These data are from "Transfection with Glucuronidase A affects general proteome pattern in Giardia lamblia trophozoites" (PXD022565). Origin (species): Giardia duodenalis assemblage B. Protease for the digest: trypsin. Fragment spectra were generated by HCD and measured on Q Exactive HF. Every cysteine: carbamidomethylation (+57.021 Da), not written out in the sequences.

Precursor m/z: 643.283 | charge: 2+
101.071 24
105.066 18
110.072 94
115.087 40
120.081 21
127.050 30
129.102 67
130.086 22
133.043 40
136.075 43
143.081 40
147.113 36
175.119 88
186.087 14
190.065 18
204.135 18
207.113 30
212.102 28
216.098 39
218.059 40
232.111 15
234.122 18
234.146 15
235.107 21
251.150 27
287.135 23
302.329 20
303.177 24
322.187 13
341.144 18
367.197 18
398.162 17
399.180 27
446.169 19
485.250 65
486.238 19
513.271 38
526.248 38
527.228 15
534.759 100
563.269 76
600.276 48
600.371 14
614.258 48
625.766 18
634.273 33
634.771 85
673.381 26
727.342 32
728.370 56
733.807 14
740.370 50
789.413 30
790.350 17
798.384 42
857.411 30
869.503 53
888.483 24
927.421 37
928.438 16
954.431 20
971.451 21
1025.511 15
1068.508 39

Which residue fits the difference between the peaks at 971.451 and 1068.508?
The gap is 97.057, which matches proline (P), residue mass 97.053.

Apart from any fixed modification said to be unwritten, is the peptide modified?
None.

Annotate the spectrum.
- imm(F), 120.081
- a1, 133.043
- imm(Y), 136.075
- y1, 175.119
- a2, 190.065
- int(PN), 212.102
- b2, 218.059
- y2, 322.187
- int(PNE), 341.144
- y3, 485.250
- y8-NH3++, 526.248
- y8++, 534.759
- y9++, 563.269
- y4, 600.276
- prec-H2O++, 634.273
- prec-NH3++, 634.771
- y5, 728.370
- y6, 857.411
- y7-NH3, 954.431
- y7, 971.451
- y8, 1068.508

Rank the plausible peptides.
  CGPNEKDYFR (99%)
Likely interfering peptide: AASQEALSCYGK (2+, m/z 642.80): b2 143.081, y1 147.113, y2 204.135, y3 367.197, y4 527.228, y5 614.258, y6 727.342, y7 798.384, y8 927.421